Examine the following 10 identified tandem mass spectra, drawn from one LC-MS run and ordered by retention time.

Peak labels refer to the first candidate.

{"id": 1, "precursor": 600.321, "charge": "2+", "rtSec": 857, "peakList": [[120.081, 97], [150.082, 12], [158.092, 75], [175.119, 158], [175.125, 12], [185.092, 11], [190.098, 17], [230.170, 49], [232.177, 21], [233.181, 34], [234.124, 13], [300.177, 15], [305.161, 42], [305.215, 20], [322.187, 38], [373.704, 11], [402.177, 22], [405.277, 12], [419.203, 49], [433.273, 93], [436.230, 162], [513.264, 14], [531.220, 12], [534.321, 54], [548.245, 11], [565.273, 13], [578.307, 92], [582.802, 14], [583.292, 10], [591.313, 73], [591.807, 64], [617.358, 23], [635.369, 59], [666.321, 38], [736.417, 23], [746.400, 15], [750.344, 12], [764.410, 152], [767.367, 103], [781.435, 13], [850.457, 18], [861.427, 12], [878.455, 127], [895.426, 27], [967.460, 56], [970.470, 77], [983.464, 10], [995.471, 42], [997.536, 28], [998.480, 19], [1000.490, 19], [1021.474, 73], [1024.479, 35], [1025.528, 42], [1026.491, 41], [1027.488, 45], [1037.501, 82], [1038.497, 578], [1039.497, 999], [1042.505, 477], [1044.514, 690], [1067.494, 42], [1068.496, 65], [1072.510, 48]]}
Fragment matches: y(3) (436.230) | y(1) (175.119) | b(4) (764.410) | b(5) (878.455) | y(6) (767.367) | immonium F (120.081) | b(1) (433.273) | y(1)-NH3 (158.092) | prec-H2O++ (591.313) | prec-NH3++ (591.807) | b(3) (635.369) | b(2) (534.321) | y(3)-NH3 (419.203) | y(2)-NH3 (305.161) | b(6) (1025.528) | y(2) (322.187) | y(5) (666.321) | b(3)-H2O (617.358) | a(4) (736.417) | cleaved tag (305.215) | a(5) (850.457) | b(4)-H2O (746.400) | y(4) (565.273) | y(6)-NH3 (750.344) | b(5)-NH3 (861.427) | a(1) (405.277) | y(4)-NH3 (548.245)
Candidate: [TMTpro]-QTTENFR
Confidence: 99%

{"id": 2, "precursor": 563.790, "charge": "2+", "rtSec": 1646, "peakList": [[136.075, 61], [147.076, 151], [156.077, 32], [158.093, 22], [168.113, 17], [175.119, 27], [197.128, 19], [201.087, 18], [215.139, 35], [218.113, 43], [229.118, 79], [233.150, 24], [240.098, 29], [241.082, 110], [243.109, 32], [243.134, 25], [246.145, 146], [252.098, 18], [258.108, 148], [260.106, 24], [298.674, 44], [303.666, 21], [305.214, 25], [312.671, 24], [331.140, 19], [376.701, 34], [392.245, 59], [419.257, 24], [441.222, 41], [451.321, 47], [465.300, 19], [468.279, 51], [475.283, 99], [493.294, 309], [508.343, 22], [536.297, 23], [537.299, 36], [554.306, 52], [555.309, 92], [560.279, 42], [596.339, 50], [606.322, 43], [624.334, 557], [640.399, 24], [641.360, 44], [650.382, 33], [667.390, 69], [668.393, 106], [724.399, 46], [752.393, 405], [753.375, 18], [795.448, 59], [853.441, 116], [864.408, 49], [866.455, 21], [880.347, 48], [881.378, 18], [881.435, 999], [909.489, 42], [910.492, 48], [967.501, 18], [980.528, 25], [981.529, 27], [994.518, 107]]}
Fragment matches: b(5) (881.435) | b(3) (624.334) | b(4) (752.393) | b(2) (493.294) | internal QE (258.108) | y(2) (246.145) | a(5) (853.441) | b(6) (994.518) | b(2)-H2O (475.283) | y(2)-NH3 (229.118) | b(1) (392.245) | a(3) (596.339) | b(5)-NH3 (864.408) | a(4) (724.399) | b(3)-H2O (606.322) | internal EL-CO (215.139) | internal QE-H2O (240.098) | internal EL (243.134) | cleaved tag (305.214) | internal MQ (260.106) | a(2) (465.300)
Candidate: [TMTpro]-STMQELN
Confidence: 99%

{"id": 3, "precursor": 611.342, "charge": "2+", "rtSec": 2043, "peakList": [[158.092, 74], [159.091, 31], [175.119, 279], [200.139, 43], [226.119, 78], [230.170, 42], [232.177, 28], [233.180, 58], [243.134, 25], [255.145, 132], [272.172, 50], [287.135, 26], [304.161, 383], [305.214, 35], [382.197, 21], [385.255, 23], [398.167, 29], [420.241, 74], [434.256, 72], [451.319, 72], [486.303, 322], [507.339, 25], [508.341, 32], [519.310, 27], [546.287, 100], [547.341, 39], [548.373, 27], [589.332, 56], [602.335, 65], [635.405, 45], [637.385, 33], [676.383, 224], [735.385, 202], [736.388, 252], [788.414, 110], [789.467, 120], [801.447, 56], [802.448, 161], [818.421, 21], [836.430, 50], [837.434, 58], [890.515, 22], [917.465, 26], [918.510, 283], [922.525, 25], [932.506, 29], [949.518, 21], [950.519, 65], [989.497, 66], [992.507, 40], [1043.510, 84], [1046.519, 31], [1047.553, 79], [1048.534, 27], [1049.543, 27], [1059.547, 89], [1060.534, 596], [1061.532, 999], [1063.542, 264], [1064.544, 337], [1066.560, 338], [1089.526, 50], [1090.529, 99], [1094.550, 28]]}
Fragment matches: y(4) (486.303) | y(1) (175.119) | b(4) M+1 (736.388) | b(4) (735.385) | y(7) M+1 (802.448) | y(2)-NH3 (255.145) | b(1) (420.241) | y(1)-NH3 (158.092) | prec-NH3++ (602.335) | b(6) M+1 (950.519) | b(5) M+1 (837.434) | y(7) (801.447) | y(2) (272.172) | b(5) (836.430) | cleaved tag (305.214) | b(2) (519.310) | y(3) (385.255) | b(6) (949.518) | b(5)-H2O (818.421)
Candidate: [TMTpro]-DVTDTLPR via the M+1 peak
Confidence: 90%
Probably mixed in: [TMTpro]-ELEIEER, 2+, precursor 611.34. Ions: y(2) (304.161) | y(4) (546.287) | b(2) (547.341) | b(3) (676.383) | y(6) (788.414) | b(4) (789.467) | b(5) (918.510) | b(6) (1047.553)

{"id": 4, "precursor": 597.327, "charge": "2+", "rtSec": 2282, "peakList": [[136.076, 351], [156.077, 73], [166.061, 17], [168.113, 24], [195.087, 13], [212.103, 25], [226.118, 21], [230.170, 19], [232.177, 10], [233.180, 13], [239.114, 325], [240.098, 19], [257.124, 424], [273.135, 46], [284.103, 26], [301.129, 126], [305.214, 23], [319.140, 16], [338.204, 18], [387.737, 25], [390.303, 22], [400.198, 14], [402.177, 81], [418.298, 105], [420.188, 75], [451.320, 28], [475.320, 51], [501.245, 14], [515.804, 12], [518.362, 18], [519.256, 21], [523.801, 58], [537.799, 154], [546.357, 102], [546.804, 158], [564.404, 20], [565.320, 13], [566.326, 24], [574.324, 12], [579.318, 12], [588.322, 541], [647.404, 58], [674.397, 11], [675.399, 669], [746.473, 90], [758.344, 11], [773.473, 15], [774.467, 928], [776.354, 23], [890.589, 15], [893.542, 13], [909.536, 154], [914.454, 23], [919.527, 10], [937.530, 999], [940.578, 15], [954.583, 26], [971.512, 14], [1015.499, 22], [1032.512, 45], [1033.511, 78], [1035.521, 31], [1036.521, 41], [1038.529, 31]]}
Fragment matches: b(6) (937.530) | b(5) (774.467) | b(4) (675.399) | prec-H2O++ (588.322) | y(2) (257.124) | immonium Y (136.076) | y(2)-H2O (239.114) | a(6) (909.536) | b(7)++ (537.799) | internal YH (301.129) | b(1) (418.298) | b(3) (546.357) | a(5) (746.473) | y(3)-H2O (402.177) | y(3) (420.188) | a(4) (647.404) | b(2) (475.320) | internal YH-CO (273.135) | cleaved tag (305.214) | y(7) (776.354) | a(1) (390.303) | y(4) (519.256) | a(3) (518.362) | y(4)-H2O (501.245) | internal VYH (400.198) | y(7)-H2O (758.344) | b(6)-H2O (919.527)
Candidate: [TMTpro]-LGAEVYHT
Confidence: 99%

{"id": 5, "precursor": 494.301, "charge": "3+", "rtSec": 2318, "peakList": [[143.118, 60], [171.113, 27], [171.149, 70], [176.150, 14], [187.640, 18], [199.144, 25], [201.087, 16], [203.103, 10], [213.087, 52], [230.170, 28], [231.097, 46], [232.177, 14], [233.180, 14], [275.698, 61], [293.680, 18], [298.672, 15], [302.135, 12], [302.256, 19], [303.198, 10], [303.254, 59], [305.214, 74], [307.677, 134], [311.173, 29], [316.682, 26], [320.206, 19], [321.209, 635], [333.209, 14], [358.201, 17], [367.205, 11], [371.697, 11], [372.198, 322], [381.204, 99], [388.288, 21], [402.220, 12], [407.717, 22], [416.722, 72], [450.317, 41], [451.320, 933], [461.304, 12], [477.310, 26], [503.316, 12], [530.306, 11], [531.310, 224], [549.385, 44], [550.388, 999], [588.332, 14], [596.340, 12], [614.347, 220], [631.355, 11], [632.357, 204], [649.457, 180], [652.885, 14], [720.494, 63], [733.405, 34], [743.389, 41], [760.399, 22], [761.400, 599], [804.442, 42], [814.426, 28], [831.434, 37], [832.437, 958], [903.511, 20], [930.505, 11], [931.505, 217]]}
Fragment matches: y(2) (550.388) | b(5) (832.437) | y(1) (451.320) | b(4) (761.400) | b(2) (531.310) | b(3)-H2O (614.347) | b(6) (931.505) | b(3) (632.357) | y(3) (649.457) | cleaved tag (305.214) | internal VV-CO (171.149) | y(4) (720.494) | y(2)++ (275.698) | internal AV-CO (143.118) | internal ET-H2O (213.087) | internal ET (231.097) | a(5) (804.442) | b(4)-H2O (743.389) | a(4) (733.405) | b(5)-H2O (814.426) | internal AV (171.113) | internal VV (199.144) | a(6) (903.511) | internal EA (201.087) | internal TEA (302.135) | a(2) (503.316) | internal ET-CO (203.103)
Candidate: [TMTpro]-PETEAVVK[TMTpro]
Confidence: 99%

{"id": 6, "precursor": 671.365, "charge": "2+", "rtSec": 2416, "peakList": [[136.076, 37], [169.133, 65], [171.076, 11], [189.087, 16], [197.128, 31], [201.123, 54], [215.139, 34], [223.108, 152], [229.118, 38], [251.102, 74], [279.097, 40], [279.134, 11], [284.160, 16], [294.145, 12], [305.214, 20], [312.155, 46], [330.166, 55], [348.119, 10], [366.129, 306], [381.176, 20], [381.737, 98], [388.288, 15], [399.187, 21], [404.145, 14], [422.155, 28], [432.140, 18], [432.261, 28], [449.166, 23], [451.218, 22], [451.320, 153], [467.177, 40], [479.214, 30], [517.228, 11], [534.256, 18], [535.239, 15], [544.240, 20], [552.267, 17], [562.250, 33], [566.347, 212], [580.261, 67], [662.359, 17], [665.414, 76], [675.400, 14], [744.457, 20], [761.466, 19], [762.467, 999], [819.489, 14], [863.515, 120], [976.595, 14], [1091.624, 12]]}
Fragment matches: y(4) (762.467) | b(3) (366.129) | y(2) (566.347) | y(1) (451.320) | a(2) (223.108) | y(5) (863.515) | y(4)++ (381.737) | y(3) (665.414) | b(2) (251.102) | b(5) (580.261) | internal PV-CO (169.133) | internal DLT (330.166) | internal DL-CO (201.123) | internal PVD (312.155) | internal YD (279.097) | internal DL (229.118) | immonium Y (136.076) | internal LT (215.139) | b(5)-H2O (562.250) | internal PV (197.128) | b(4) (479.214) | y(5)++ (432.261) | a(4) (451.218) | cleaved tag (305.214) | y(4)-H2O (744.457) | prec-H2O++ (662.359) | a(5) (552.267) | y(6) (976.595) | y(7) (1091.624) | b(3)-H2O (348.119)
Candidate: SYDLTPVDK[TMTpro]
Confidence: 99%

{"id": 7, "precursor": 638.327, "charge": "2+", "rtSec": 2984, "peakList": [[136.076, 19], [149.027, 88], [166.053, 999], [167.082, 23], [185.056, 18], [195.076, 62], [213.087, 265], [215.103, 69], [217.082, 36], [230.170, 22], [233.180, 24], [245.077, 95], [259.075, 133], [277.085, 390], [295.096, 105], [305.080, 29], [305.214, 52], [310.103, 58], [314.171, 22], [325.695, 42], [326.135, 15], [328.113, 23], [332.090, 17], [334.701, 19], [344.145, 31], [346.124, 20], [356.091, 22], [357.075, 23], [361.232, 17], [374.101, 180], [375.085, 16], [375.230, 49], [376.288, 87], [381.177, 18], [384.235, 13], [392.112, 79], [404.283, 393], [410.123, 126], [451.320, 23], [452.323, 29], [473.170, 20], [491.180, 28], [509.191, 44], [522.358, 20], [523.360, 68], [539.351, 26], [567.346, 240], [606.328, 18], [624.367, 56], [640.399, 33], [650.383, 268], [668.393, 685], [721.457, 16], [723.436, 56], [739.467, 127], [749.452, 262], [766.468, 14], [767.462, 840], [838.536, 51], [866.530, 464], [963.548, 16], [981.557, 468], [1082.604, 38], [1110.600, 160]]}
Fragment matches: y(1) (166.053) | b(4) (767.462) | b(3) (668.393) | b(6) (981.557) | b(5) (866.530) | b(1) (404.283) | y(2)-H2O (277.085) | b(3)-H2O (650.383) | b(4)-H2O (749.452) | b(2) (567.346) | b(7) (1110.600) | a(4) (739.467) | y(3) (410.123) | y(2) (295.096) | internal DE (245.077) | a(1) (376.288) | y(3)-H2O (392.112) | internal VD (215.103) | cleaved tag (305.214) | a(5) (838.536) | y(4) (509.191) | a(7) (1082.604) | internal DE-CO (217.082) | a(3) (640.399) | internal VDE (344.145) | y(4)-H2O (491.180) | a(2) (539.351) | internal VVD (314.171) | y(3)-CH4SO (346.124) | immonium Y (136.076) | prec-CH4SO++ (606.328) | b(6)-H2O (963.548) | internal VDE-H2O (326.135)
Candidate: [TMTpro]-VYTVVDEM[Oxidation]
Confidence: 99%

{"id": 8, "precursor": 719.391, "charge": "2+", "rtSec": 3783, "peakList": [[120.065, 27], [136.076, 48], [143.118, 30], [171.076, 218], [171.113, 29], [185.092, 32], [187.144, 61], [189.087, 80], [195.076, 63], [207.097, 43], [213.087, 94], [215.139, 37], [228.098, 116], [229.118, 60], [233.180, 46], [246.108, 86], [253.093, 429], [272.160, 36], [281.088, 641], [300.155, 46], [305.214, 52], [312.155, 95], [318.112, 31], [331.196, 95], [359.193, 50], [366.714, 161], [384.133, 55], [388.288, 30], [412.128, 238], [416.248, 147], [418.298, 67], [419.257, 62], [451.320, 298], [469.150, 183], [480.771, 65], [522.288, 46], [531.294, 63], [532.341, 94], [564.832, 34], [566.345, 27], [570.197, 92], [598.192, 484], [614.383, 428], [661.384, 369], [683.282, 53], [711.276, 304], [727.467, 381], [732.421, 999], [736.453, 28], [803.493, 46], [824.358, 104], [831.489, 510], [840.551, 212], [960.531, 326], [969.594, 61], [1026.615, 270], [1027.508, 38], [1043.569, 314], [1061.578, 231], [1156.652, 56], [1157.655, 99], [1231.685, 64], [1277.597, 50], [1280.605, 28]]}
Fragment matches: b(4) (732.421) | b(5) (831.489) | b(3) (661.384) | b(6) (960.531) | b(7)-H2O (1043.569) | b(7) (1061.578) | b(2) (532.341) | y(3)-H2O (246.108) | y(2)-H2O (189.087) | b(9) (1231.685) | b(1) (419.257) | b(8)-H2O (1156.652) | cleaved tag (305.214) | y(4)-H2O (359.193) | internal EAV (300.155) | a(5) (803.493) | y(2) (207.097) | internal TLG (272.160) | y(1) (120.065)
Candidate: [TMTpro]-NLEAVETLGST
Confidence: 99%

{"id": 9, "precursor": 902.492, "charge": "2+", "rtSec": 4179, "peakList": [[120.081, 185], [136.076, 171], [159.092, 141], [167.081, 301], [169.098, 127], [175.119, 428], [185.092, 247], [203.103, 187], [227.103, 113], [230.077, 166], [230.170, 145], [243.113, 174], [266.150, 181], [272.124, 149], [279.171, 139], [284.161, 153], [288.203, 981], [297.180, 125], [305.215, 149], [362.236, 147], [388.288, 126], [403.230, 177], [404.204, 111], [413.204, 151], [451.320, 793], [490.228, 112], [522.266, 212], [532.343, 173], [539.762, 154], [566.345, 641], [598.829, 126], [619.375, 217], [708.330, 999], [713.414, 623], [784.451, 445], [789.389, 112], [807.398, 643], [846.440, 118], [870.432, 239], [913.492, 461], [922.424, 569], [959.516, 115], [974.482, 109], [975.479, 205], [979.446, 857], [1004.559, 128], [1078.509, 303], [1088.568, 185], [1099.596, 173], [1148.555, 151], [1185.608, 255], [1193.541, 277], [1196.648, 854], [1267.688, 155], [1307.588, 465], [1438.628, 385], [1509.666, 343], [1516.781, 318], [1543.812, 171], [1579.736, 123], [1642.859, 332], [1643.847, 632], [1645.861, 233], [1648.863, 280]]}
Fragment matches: y(2) (288.203) | y(1) (175.119) | b(12) (1516.781) | y(10) (1185.608) | b(4) (619.375) | y(9) (1088.568) | y(3) (403.230) | b(3) (532.343) | cleaved tag (305.215) | b(1) (362.236) | y(7) (846.440) | y(8) (959.516)
Candidate: [TMTpro]-GGLSPEINTLDDIR
Confidence: 99%

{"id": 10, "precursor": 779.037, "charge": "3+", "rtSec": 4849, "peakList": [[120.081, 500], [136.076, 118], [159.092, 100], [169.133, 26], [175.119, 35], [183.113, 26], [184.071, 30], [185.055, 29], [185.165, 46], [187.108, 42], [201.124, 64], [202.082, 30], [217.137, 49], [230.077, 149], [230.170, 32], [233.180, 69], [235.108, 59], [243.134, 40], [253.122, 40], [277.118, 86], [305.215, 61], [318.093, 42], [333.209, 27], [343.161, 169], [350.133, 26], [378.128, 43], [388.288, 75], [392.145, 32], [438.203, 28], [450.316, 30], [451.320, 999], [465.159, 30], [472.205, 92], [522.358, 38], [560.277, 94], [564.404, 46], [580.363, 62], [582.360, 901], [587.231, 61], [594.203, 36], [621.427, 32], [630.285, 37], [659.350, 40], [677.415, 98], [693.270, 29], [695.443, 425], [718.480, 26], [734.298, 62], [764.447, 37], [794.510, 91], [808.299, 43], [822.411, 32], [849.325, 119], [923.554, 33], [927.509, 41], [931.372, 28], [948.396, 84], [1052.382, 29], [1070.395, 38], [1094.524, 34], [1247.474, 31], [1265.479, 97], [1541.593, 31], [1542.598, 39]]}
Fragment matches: y(1) (451.320) | y(2) (582.360) | immonium F (120.081) | y(3) (695.443) | b(3) (343.161) | b(2) (230.077) | b(7) (849.325) | b(11) (1265.479) | b(4) (472.205) | y(4) (794.510) | internal FE (277.118) | b(8) (948.396) | b(6) (734.298) | cleaved tag (305.215) | b(5) (587.231) | internal DFD (378.128) | internal DSD (318.093) | internal LE (243.134) | b(13) M+1 (1542.598) | y(5) (923.554) | internal EDF (392.145) | b(11)-H2O (1247.474) | b(13) (1541.593) | a(2) (202.082) | internal DSDF (465.159) | b(8)-NH3 (931.372) | internal SDF (350.133)
Candidate: NDLEDFDVDSDFEVLMK[TMTpro]
Confidence: 99%

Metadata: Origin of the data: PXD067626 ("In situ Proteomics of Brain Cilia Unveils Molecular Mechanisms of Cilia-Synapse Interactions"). Biological source: Mus musculus. Proximity biotinylation with an Arl13b-TurboID knock-in mouse was used to map the proteome of primary cilia in brain and compare it with kidney cilia. Streptavidin-enriched biotinylated proteins from TurboID and control tissues were quantified by multiplexed TMTpro proteomics after high-pH fractionation. Experimental condition: extract: streptavidin-enriched biotinylated proteins; fraction: fraction 3. The proteins were cleaved with trypsin. Fragment ions were generated by HCD.